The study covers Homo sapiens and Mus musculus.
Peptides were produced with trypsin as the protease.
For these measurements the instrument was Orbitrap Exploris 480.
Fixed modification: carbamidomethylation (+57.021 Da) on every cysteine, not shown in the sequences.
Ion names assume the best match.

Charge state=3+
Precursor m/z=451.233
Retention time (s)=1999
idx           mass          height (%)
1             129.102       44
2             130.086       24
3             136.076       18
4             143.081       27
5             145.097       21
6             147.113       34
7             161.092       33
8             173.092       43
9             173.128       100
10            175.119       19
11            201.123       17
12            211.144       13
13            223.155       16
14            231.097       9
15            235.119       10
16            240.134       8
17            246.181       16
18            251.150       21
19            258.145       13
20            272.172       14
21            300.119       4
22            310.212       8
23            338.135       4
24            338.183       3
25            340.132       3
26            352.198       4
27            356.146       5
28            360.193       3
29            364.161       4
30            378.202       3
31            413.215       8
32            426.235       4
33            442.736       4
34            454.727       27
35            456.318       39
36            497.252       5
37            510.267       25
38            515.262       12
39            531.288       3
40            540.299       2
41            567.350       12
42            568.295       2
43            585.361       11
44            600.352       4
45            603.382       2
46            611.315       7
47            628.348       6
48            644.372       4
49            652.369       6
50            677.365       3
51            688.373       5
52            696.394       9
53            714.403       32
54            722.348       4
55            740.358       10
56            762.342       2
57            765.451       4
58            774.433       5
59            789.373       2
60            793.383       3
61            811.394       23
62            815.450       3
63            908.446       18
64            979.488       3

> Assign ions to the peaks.
y1 = 147.113, y3 = 413.215, y4 = 510.267, y5 = 611.315, y6 = 740.358, y7 = 811.394, y8 = 908.446, y8++ = 454.727, y9 = 979.488, b2 = 201.123, y1-H2O = 129.102, y1-NH3 = 130.086, y2-H2O = 258.145, y6-H2O = 722.348, y7-H2O = 793.383, b5-H2O = 426.235, a2 = 173.128, int(AAP) = 240.134, int(PHE) = 364.161

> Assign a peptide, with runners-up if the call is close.
- SITAAPAETPHEK 0.99

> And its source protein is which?
Serine/threonine-protein kinase SMG1 (SMG1, Q96Q15, Homo sapiens), residues 2026 to 2038; the same sequence is also encoded elsewhere (other genes: 1).

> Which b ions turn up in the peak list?
b2.

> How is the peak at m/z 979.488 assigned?
m/z 979.488: y9, the last 9 residues (APAETPHEK), charge 1+.